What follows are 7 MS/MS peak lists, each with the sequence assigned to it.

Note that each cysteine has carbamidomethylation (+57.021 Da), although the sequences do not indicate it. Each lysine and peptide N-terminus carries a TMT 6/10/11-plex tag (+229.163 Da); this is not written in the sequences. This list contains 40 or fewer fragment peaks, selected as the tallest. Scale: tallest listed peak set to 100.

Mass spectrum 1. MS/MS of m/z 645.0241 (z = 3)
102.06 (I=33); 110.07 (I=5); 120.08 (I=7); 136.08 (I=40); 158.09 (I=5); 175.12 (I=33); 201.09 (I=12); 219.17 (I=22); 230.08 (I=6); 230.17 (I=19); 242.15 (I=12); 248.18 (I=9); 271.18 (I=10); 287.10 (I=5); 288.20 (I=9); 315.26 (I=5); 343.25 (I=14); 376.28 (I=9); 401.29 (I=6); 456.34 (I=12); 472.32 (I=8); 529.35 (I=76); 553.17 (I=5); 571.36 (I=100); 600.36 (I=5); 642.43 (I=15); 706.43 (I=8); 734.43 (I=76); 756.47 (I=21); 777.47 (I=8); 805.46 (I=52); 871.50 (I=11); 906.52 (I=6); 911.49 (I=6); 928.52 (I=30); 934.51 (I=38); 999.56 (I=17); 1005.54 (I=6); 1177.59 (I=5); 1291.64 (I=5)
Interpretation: LLDYAEAGDNIGALLR (confidence 0.99)
Mods: only the fixed ones
Precursor error: -0.8 ppm
Explained intensity: 92%
Bond coverage: 15 of 15
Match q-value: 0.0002
Species: Staphylococcus aureus
Labelled peaks:
102.06 (I=33) Imm-E; 110.07 (I=5) ?; 120.08 (I=7) ?; 136.08 (I=40) Imm-Y; 158.09 (I=5) y1-NH3+; 175.12 (I=33) y1+; 201.09 (I=12) int(AE); 219.17 (I=22) ?; 230.08 (I=6) int(DN); 230.17 (I=19) intact tag; 242.15 (I=12) int(IGA); 248.18 (I=9) ?; 271.18 (I=10) y2-NH3+; 287.10 (I=5) int(GDN); 288.20 (I=9) y2+; 315.26 (I=5) a1+; 343.25 (I=14) b1+; 376.28 (I=9) ?; 401.29 (I=6) y3+; 456.34 (I=12) b2+; 472.32 (I=8) y4+; 529.35 (I=76) y5+; 553.17 (I=5) ?; 571.36 (I=100) b3+; 600.36 (I=5) ?; 642.43 (I=15) y6+; 706.43 (I=8) a4+; 734.43 (I=76) b4+; 756.47 (I=21) y7+; 777.47 (I=8) a5+; 805.46 (I=52) b5+; 871.50 (I=11) y8+; 906.52 (I=6) a6+; 911.49 (I=6) y9-NH3+; 928.52 (I=30) y9+; 934.51 (I=38) b6+; 999.56 (I=17) y10+; 1005.54 (I=6) b7+; 1177.59 (I=5) b9+; 1291.64 (I=5) b10+

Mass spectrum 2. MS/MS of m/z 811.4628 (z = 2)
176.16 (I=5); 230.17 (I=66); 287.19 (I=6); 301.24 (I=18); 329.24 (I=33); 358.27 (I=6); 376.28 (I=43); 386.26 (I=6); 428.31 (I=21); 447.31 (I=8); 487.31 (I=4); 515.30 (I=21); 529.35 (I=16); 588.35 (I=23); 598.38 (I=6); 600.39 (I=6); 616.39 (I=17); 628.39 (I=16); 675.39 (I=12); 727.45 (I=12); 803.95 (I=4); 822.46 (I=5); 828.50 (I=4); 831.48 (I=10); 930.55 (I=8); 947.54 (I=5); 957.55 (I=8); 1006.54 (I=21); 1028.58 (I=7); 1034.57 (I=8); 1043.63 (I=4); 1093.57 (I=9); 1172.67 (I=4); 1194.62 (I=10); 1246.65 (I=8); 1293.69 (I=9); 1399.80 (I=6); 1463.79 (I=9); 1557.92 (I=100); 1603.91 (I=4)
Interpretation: VVTSPSFSPDK (confidence 0.99)
Mods: only the fixed ones
Precursor error: -1.1 ppm
Explained intensity: 57%
Bond coverage: 8 of 10
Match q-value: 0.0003
Species: Staphylococcus aureus
Labelled peaks:
176.16 (I=5) ?; 230.17 (I=66) intact tag; 287.19 (I=6) ?; 301.24 (I=18) a1+; 329.24 (I=33) b1+; 358.27 (I=6) y1-H2O+; 376.28 (I=43) y1+; 386.26 (I=6) ?; 428.31 (I=21) b2+; 447.31 (I=8) ?; 487.31 (I=4) ?; 515.30 (I=21) ?; 529.35 (I=16) b3+; 588.35 (I=23) y3+; 598.38 (I=6) b4-H2O+; 600.39 (I=6) ?; 616.39 (I=17) b4+; 628.39 (I=16) ?; 675.39 (I=12) y4+; 727.45 (I=12) ?; 803.95 (I=4) ?; 822.46 (I=5) y5+; 828.50 (I=4) ?; 831.48 (I=10) ?; 930.55 (I=8) ?; 947.54 (I=5) b7+; 957.55 (I=8) ?; 1006.54 (I=21) y7+; 1028.58 (I=7) ?; 1034.57 (I=8) b8+; 1043.63 (I=4) ?; 1093.57 (I=9) y8+; 1172.67 (I=4) ?; 1194.62 (I=10) y9+; 1246.65 (I=8) b10+; 1293.69 (I=9) y10+; 1399.80 (I=6) ?; 1463.79 (I=9) ?; 1557.92 (I=100) ?; 1603.91 (I=4) ?

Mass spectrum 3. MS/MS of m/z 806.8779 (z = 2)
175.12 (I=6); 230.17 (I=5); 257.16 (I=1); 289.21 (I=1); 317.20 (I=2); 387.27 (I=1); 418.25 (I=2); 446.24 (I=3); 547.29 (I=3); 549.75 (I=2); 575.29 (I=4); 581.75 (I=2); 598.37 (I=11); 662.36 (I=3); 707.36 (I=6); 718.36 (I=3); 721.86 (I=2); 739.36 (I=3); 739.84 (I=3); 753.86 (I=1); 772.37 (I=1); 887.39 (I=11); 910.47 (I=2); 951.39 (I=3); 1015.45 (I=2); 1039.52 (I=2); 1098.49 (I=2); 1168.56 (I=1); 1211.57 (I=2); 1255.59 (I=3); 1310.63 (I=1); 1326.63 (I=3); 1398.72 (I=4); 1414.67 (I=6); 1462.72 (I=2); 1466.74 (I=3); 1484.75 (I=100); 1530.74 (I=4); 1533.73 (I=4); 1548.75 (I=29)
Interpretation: SEEM[Oxidation]NDQM[Oxidation]LVR (confidence 0.90)
Mods: oxidation on M4 and oxidation on M8
Precursor error: -1.4 ppm
Explained intensity: 24%
Bond coverage: 6 of 10
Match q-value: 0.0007
Labelled peaks:
175.12 (I=6) y1+; 230.17 (I=5) intact tag; 257.16 (I=1) y2-NH3+; 289.21 (I=1) a1+; 317.20 (I=2) b1+; 387.27 (I=1) y3+; 418.25 (I=2) a2+; 446.24 (I=3) b2+; 547.29 (I=3) a3+; 549.75 (I=2) ?; 575.29 (I=4) b3+; 581.75 (I=2) ?; 598.37 (I=11) y5-CH4SO+; 662.36 (I=3) y5+; 707.36 (I=6) ?; 718.36 (I=3) ?; 721.86 (I=2) ?; 739.36 (I=3) ?; 739.84 (I=3) ?; 753.86 (I=1) ?; 772.37 (I=1) b5-CH4SO+; 887.39 (I=11) b6-CH4SO+; 910.47 (I=2) ?; 951.39 (I=3) b6+; 1015.45 (I=2) b7-CH4SO+; 1039.52 (I=2) ?; 1098.49 (I=2) ?; 1168.56 (I=1) ?; 1211.57 (I=2) ?; 1255.59 (I=3) ?; 1310.63 (I=1) ?; 1326.63 (I=3) ?; 1398.72 (I=4) ?; 1414.67 (I=6) ?; 1462.72 (I=2) ?; 1466.74 (I=3) ?; 1484.75 (I=100) ?; 1530.74 (I=4) ?; 1533.73 (I=4) ?; 1548.75 (I=29) ?

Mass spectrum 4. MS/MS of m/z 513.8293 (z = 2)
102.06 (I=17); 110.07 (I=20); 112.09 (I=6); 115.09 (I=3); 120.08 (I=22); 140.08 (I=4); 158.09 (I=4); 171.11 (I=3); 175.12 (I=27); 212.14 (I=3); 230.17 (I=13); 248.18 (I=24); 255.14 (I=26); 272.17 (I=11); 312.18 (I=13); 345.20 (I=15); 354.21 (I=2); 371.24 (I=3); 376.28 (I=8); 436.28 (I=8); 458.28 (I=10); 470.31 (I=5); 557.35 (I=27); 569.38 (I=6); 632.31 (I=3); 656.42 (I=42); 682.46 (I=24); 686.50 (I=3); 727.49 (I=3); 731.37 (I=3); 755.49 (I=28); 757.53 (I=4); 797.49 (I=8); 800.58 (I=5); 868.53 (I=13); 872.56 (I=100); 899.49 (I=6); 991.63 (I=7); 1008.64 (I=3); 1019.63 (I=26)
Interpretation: DLVVVPR (confidence 0.99)
Mods: only the fixed ones
Precursor error: +0.4 ppm
Explained intensity: 45%
Bond coverage: 6 of 6
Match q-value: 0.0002
Species: Staphylococcus aureus
Labelled peaks:
102.06 (I=17) ?; 110.07 (I=20) ?; 112.09 (I=6) Imm-R-NH3; 115.09 (I=3) ?; 120.08 (I=22) ?; 140.08 (I=4) ?; 158.09 (I=4) y1-NH3+; 171.11 (I=3) ?; 175.12 (I=27) y1+; 212.14 (I=3) ?; 230.17 (I=13) intact tag; 248.18 (I=24) ?; 255.14 (I=26) y2-NH3+; 272.17 (I=11) y2+; 312.18 (I=13) ?; 345.20 (I=15) b1+; 354.21 (I=2) y3-NH3+; 371.24 (I=3) y3+; 376.28 (I=8) ?; 436.28 (I=8) ?; 458.28 (I=10) b2+; 470.31 (I=5) y4+; 557.35 (I=27) b3+; 569.38 (I=6) y5+; 632.31 (I=3) ?; 656.42 (I=42) b4+; 682.46 (I=24) y6+; 686.50 (I=3) ?; 727.49 (I=3) a5+; 731.37 (I=3) ?; 755.49 (I=28) b5+; 757.53 (I=4) ?; 797.49 (I=8) ?; 800.58 (I=5) ?; 868.53 (I=13) ?; 872.56 (I=100) ?; 899.49 (I=6) ?; 991.63 (I=7) ?; 1008.64 (I=3) ?; 1019.63 (I=26) ?

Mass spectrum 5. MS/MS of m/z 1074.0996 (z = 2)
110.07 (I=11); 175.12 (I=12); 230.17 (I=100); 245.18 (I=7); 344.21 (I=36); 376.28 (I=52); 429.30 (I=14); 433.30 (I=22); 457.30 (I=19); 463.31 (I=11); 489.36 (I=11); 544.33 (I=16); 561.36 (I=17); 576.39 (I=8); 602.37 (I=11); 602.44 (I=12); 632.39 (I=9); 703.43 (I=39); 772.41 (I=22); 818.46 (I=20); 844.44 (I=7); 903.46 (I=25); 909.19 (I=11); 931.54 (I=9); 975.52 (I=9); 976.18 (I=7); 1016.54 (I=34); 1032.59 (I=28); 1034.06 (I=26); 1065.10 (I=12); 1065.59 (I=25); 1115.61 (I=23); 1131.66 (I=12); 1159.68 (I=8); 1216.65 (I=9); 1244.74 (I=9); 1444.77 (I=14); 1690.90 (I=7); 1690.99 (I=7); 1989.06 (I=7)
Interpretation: NISNNMLVTIDAAQGK (confidence 0.99)
Mods: only the fixed ones
Precursor error: +1.1 ppm
Explained intensity: 78%
Bond coverage: 14 of 15
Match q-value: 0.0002
Species: Staphylococcus aureus
Labelled peaks:
110.07 (I=11) ?; 175.12 (I=12) ?; 230.17 (I=100) intact tag; 245.18 (I=7) ?; 344.21 (I=36) b1+; 376.28 (I=52) y1+; 429.30 (I=14) a2+; 433.30 (I=22) y2+; 457.30 (I=19) b2+; 463.31 (I=11) ?; 489.36 (I=11) ?; 544.33 (I=16) b3+; 561.36 (I=17) y3+; 576.39 (I=8) ?; 602.37 (I=11) ?; 602.44 (I=12) ?; 632.39 (I=9) y4+; 703.43 (I=39) y5+; 772.41 (I=22) b5+; 818.46 (I=20) y6+; 844.44 (I=7) ?; 903.46 (I=25) b6+; 909.19 (I=11) ?; 931.54 (I=9) y7+; 975.52 (I=9) ?; 976.18 (I=7) ?; 1016.54 (I=34) b7+; 1032.59 (I=28) y8+; 1034.06 (I=26) ?; 1065.10 (I=12) precursor-H2O++; 1065.59 (I=25) precursor-NH3++; 1115.61 (I=23) b8+; 1131.66 (I=12) y9+; 1159.68 (I=8) ?; 1216.65 (I=9) b9+; 1244.74 (I=9) y10+; 1444.77 (I=14) b11+; 1690.90 (I=7) y14+; 1690.99 (I=7) ?; 1989.06 (I=7) ?

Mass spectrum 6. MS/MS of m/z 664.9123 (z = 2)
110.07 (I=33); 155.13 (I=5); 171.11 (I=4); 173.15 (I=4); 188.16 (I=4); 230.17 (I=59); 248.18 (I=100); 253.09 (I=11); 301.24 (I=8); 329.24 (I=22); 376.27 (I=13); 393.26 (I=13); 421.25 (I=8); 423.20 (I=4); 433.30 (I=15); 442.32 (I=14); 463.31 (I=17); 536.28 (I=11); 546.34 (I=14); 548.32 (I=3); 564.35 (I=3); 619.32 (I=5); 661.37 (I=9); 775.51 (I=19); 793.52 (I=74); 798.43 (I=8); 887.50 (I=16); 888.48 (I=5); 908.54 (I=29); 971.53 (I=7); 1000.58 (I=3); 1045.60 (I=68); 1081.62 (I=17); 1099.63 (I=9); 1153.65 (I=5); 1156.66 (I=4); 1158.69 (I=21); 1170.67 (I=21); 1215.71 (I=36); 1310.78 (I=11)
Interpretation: VIPEIDGK (confidence 0.90)
Mods: only the fixed ones
Precursor error: -1.2 ppm
Explained intensity: 21%
Bond coverage: 5 of 7
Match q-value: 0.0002
Labelled peaks:
110.07 (I=33) ?; 155.13 (I=5) ?; 171.11 (I=4) ?; 173.15 (I=4) ?; 188.16 (I=4) ?; 230.17 (I=59) intact tag; 248.18 (I=100) ?; 253.09 (I=11) ?; 301.24 (I=8) a1+; 329.24 (I=22) b1+; 376.27 (I=13) y1+; 393.26 (I=13) ?; 421.25 (I=8) ?; 423.20 (I=4) ?; 433.30 (I=15) y2+; 442.32 (I=14) b2+; 463.31 (I=17) ?; 536.28 (I=11) ?; 546.34 (I=14) ?; 548.32 (I=3) y3+; 564.35 (I=3) ?; 619.32 (I=5) ?; 661.37 (I=9) ?; 775.51 (I=19) ?; 793.52 (I=74) ?; 798.43 (I=8) ?; 887.50 (I=16) y6+; 888.48 (I=5) ?; 908.54 (I=29) ?; 971.53 (I=7) ?; 1000.58 (I=3) y7+; 1045.60 (I=68) ?; 1081.62 (I=17) ?; 1099.63 (I=9) ?; 1153.65 (I=5) ?; 1156.66 (I=4) ?; 1158.69 (I=21) ?; 1170.67 (I=21) ?; 1215.71 (I=36) ?; 1310.78 (I=11) ?

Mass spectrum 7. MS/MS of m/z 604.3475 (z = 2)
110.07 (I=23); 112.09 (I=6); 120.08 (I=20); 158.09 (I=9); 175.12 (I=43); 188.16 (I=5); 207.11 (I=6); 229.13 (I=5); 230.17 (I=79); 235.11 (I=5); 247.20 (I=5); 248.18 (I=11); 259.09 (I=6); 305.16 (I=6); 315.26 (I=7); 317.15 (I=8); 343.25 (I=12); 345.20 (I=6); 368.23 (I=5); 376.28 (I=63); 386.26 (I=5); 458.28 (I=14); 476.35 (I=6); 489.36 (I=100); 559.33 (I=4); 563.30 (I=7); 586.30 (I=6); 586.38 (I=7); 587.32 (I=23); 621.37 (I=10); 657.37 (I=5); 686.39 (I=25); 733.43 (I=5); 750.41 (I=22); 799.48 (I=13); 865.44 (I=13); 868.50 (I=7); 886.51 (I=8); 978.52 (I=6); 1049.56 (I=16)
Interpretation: IDEVLSFR (confidence 0.99)
Mods: only the fixed ones
Precursor error: -0.6 ppm
Explained intensity: 51%
Bond coverage: 7 of 7
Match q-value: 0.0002
Labelled peaks:
110.07 (I=23) ?; 112.09 (I=6) Imm-R-NH3; 120.08 (I=20) Imm-F; 158.09 (I=9) y1-NH3+; 175.12 (I=43) y1+; 188.16 (I=5) ?; 207.11 (I=6) ?; 229.13 (I=5) ?; 230.17 (I=79) intact tag; 235.11 (I=5) ?; 247.20 (I=5) ?; 248.18 (I=11) ?; 259.09 (I=6) ?; 305.16 (I=6) y2-NH3+; 315.26 (I=7) a1+; 317.15 (I=8) ?; 343.25 (I=12) b1+; 345.20 (I=6) ?; 368.23 (I=5) ?; 376.28 (I=63) ?; 386.26 (I=5) ?; 458.28 (I=14) b2+; 476.35 (I=6) ?; 489.36 (I=100) ?; 559.33 (I=4) a3+; 563.30 (I=7) ?; 586.30 (I=6) ?; 586.38 (I=7) ?; 587.32 (I=23) b3+; 621.37 (I=10) y5+; 657.37 (I=5) ?; 686.39 (I=25) b4+; 733.43 (I=5) ?; 750.41 (I=22) y6+; 799.48 (I=13) b5+; 865.44 (I=13) y7+; 868.50 (I=7) b6-H2O+; 886.51 (I=8) b6+; 978.52 (I=6) ?; 1049.56 (I=16) ?

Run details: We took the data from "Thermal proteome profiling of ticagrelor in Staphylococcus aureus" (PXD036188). Derived from Staphylococcus aureus. Cells or lysate treated with ticagrelor doses, heated across a temperature range; soluble protein collected, processed by modified SP3, trypsin-digested, TMT-labelled, analysed by shotgun LC-MS/MS on a Q Exactive Orbitrap. Proteolysis: trypsin. The instrument in this experiment was Q Exactive.